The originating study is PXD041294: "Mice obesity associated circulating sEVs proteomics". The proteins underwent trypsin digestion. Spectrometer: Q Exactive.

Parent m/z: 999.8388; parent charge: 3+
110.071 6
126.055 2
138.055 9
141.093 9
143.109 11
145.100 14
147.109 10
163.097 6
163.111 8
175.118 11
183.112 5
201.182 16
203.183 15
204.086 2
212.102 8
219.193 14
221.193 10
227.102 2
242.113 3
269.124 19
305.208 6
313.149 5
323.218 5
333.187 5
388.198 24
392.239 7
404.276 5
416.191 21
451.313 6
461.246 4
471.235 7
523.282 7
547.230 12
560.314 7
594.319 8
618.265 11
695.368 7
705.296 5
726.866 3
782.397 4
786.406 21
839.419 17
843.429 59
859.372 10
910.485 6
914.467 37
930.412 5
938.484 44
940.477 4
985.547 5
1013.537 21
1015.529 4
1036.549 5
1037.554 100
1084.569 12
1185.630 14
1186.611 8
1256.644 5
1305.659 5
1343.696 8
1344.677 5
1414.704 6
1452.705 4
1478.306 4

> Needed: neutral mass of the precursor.
By the relation M = (m/z − 1.00728) × 3, M is 2996.495 Da.

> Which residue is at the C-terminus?
Arginine, symbol R.

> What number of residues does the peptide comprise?
Length: 29 residues.

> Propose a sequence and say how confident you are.
[iTRAQ8plex]-SMATSGVVPGGGFMASATAVAGPEVQTGR, firm, 99%

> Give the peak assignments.
175.118 y1 | 333.187 y3 | 461.246 y4 | 560.314 y5 | 786.406 y7 | 843.429 y8 | 914.467 y9 | 1013.537 y10 | 1084.569 y11 | 1185.630 y12 | 1256.644 y13 | 1343.696 y14 | 1414.704 y15 | 392.239 b1 | 523.282 b2 | 594.319 b3 | 695.368 b4 | 782.397 b5 | 839.419 b6 | 938.484 b7 | 1037.554 b8 | 1305.659 b12 | 212.102 int PGG | 227.102 int PE | 269.124 int PGGG | 416.191 int PGGGF | 547.230 int PGGGFM

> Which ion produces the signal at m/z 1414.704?
The peak at m/z 1414.704 belongs to y15, i.e. the last 15 residues (ASATAVAGPEVQTGR), charge 1+.

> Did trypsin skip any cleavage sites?
No.